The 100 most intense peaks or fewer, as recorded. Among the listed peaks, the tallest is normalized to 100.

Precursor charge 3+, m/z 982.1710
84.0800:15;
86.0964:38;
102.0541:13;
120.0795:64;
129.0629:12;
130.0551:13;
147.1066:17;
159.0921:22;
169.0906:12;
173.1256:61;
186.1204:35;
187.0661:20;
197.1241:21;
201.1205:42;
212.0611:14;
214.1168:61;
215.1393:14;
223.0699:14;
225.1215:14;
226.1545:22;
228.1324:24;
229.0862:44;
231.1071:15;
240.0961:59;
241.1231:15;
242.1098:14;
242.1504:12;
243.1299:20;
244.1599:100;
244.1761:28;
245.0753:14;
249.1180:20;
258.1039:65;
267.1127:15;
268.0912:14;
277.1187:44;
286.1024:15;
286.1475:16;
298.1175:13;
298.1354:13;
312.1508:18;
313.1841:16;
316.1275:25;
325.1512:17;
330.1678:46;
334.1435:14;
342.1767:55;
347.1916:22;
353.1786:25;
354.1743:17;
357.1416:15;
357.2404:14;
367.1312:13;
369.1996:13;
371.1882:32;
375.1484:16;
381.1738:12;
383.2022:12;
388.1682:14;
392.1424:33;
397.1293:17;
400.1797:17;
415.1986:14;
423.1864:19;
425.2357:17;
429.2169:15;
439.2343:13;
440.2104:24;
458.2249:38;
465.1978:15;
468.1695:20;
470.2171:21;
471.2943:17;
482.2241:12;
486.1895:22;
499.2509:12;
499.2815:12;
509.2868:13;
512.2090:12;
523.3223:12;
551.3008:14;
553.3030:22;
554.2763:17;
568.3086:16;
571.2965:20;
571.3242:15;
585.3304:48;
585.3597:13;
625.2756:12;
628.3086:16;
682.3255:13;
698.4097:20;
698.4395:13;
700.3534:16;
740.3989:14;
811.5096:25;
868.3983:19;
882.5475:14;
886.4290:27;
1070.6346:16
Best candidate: SLEQIEWVNVVGEFEDSTALINNLPK
Confidence: strong
Modified residues: none | Elemental formula: C132H206N32O44 | Monoisotopic mass: 2943.4866 Da | Share of listed intensity explained: 35% | Bond coverage: 11 of 25 | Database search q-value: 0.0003 | Neutral mass: 2943.491 Da | Order not shown by the fragments: S1-L2, I5-E6, V8-D16, S17-T18, N23-K26
Annotation: y4 471.2943, y5 585.3304, y6 698.4097, y7 811.5096, y8 882.5475, y10 1070.6346, b2 201.1205, b3 330.1678, b4 458.2249, b6 700.3534, b7 886.4290, y2-H2O 226.1545, y5-NH3 568.3086, b3-H2O 312.1508, b4-H2O 440.2104, b5-H2O 553.3030, b5-NH3 554.2763, a2 173.1256, int(GEF-H2O) 316.1275, int(GEF) 334.1435, int(INN) 342.1767, int(EWV) 415.1986, int(IEW) 429.2169, int(NNLP) 439.2343, K-NH3 immonium 84.0800, L/I immonium 86.0964, E immonium 102.0541, F immonium 120.0795, W immonium 159.0921

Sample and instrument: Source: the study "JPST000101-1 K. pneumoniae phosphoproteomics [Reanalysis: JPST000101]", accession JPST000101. Species of origin: Klebsiella pneumoniae. The sample: extract: phosphopeptide enrichment. The peptides result from digestion with trypsin. MS instrument: TripleTOF 5600.